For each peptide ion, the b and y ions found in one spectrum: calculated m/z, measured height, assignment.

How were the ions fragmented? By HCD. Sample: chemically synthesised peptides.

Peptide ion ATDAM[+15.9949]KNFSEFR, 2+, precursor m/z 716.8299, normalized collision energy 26
173.092	2 (b2)
175.119	5 (y1)
288.119	6 (b3)
322.187	18 (y2)
359.156	7 (b4)
451.230	2 (y3)
506.192	5 (b5)
537.755	5 (y8^2)
538.262	8 (y4)
573.274	17 (y9^2)
630.788	18 (y10^2)
634.286	2 (b6)
681.311	9 (y11^2)
685.330	100 (y5)
748.329	2 (b7)
799.373	23 (y6)
927.468	16 (y7)
1074.504	6 (y8)
1111.472	5 (b10)
1145.541	2 (y9)
1260.568	2 (y10)

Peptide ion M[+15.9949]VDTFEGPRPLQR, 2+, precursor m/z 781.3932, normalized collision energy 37
175.119	51 (y1)
247.111	5 (b2)
303.178	5 (y2)
362.138	6 (b3)
383.738	7 (y6^2)
412.248	85 (y7^2)
463.186	3 (b4)
476.770	3 (y8^2)
513.314	32 (y4)
550.304	19 (y9^2)
600.828	100 (y10^2)
658.341	5 (y11^2)
707.875	13 (y12^2)
952.532	3 (y8)
1387.667	4 (b12)

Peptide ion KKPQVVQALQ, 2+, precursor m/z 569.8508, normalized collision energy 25
147.076	100 (y1)
257.197	19 (b2)
260.160	29 (y2)
331.198	8 (y3)
404.756	2 (b7^2)
440.274	28 (b8^2)
459.256	11 (y4)
482.309	5 (b4)
496.816	61 (b9^2)
558.325	8 (y5)
581.377	15 (b5)
657.393	1 (y6)
680.445	15 (b6)
808.504	12 (b7)
879.541	28 (b8)
882.504	20 (y8)
992.625	66 (b9)
1010.599	3 (y9)

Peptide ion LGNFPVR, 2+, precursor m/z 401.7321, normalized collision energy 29
171.113	17 (b2)
175.119	16 (y1)
259.658	1 (y4^2)
274.187	5 (y2)
285.156	16 (b3)
371.240	59 (y3)
432.224	1 (b4)
518.309	28 (y4)
632.352	42 (y5)
689.373	100 (y6)

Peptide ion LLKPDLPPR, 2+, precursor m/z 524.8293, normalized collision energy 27
175.119	2 (y1)
227.175	7 (b2)
347.698	4 (y6^2)
355.270	3 (b3)
369.224	7 (y3)
411.745	49 (y7^2)
468.287	3 (y8^2)
482.309	24 (y4)
567.350	5 (b5)
597.336	3 (y5)
680.434	2 (b6)
694.388	100 (y6)
822.483	11 (y7)

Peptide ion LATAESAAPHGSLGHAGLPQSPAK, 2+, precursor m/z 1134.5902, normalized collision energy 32
147.113	4 (y1)
185.128	4 (b2)
218.150	4 (y2)
286.176	6 (b3)
315.203	40 (y3)
357.213	2 (b4)
402.235	28 (y4)
486.256	6 (b5)
530.293	4 (y5)
573.288	4 (b6)
627.346	100 (y6)
644.325	11 (b7)
660.357	4 (y14^2)
715.362	13 (b8)
728.886	8 (y15^2)
740.430	8 (y7)
764.879	4 (b17^2)
777.413	38 (y16^2)
797.452	17 (y8)
812.415	2 (b9)
812.931	11 (y17^2)
821.421	9 (b18^2)
848.450	8 (y18^2)
868.489	21 (y9)
891.966	9 (y19^2)
933.977	4 (b20^2)
949.474	11 (b10)
956.487	6 (y20^2)
977.492	4 (b21^2)
992.006	2 (y21^2)
1005.548	8 (y10)
1042.530	9 (y22^2)
1061.537	4 (b23^2)
1062.569	21 (y11)
1078.048	2 (y23^2)
1093.527	6 (b12)
1175.653	6 (y12)
1206.611	8 (b13)
1262.685	6 (y13)
1319.707	23 (y14)
1400.692	8 (b15)
1456.766	9 (y15)
1471.729	8 (b16)
1528.750	8 (b17)
1553.818	62 (y16)
1624.855	9 (y17)
1641.834	30 (b18)
1695.893	2 (y18)
1782.925	4 (y19)
1953.978	2 (b21)

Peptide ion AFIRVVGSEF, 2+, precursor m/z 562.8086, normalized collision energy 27
166.086	64 (y1)
219.113	10 (b2)
295.129	6 (y2)
343.721	1 (b6^2)
382.161	3 (y3)
439.182	5 (y4)
480.269	2 (b9^2)
488.298	8 (b4)
538.251	3 (y5)
587.366	11 (b5)
686.435	49 (b6)
743.456	21 (b7)
793.420	9 (y7)
830.488	36 (b8)
906.504	21 (y8)
959.531	100 (b9)
1053.573	1 (y9)

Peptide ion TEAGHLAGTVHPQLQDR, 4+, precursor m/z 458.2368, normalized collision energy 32
175.119	19 (y1)
231.098	17 (b2)
248.611	2 (b5^2)
290.146	2 (y2)
378.704	58 (y6^2)
418.204	7 (y3)
447.233	20 (y7^2)
491.264	23 (y13^3)
496.215	7 (b5)
496.767	2 (y8^2)
510.271	9 (y14^3)
514.267	1 (b15^3)
531.289	24 (y4)
533.950	25 (y15^3)
547.291	3 (y9^2)
575.802	22 (y10^2)
576.964	9 (y16^3)
609.299	3 (b6)
611.320	52 (y11^2)
659.347	18 (y5)
667.862	34 (y12^2)
737.358	3 (b8)
756.400	100 (y6)
764.903	2 (y14^2)
800.421	4 (y15^2)
838.405	2 (b9)
893.459	13 (y7)
992.527	2 (y8)

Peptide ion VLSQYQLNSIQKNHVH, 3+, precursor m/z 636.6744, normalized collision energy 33
156.077	100 (y1)
213.160	29 (b2)
255.145	13 (y2)
300.192	2 (b3)
392.204	7 (y3)
428.250	1 (b4)
438.246	2 (y7^2)
481.762	2 (y8^2)
506.247	8 (y4)
538.783	5 (y9^2)
591.314	3 (b5)
595.325	9 (y10^2)
659.355	8 (y11^2)
719.372	2 (b6)
740.886	18 (y12^2)
762.401	12 (y6)
804.916	5 (y13^2)
848.432	24 (y14^2)
875.485	5 (y7)
904.974	4 (y15^2)
962.517	9 (y8)
1076.560	16 (y9)
1189.644	11 (y10)
1317.702	2 (y11)
1480.766	3 (y12)

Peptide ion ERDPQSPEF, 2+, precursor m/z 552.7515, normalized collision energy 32
166.086	38 (y1)
286.151	6 (b2)
295.129	6 (y2)
313.648	2 (b5^2)
357.164	6 (b6^2)
392.182	55 (y3)
401.178	24 (b3)
405.691	5 (b7^2)
470.212	3 (b8^2)
479.214	13 (y4)
498.231	4 (b4)
626.289	47 (b5)
704.325	1 (y6)
713.321	100 (b6)
810.374	2 (b7)
939.417	51 (b8)

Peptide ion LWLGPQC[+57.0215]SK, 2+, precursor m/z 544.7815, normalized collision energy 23
300.171	81 (b2)
394.175	2 (y3)
395.200	12 (y7^2)
413.255	17 (b3)
470.276	6 (b4)
488.239	11 (y8^2)
619.287	16 (y5)
676.308	66 (y6)
789.392	100 (y7)
975.472	3 (y8)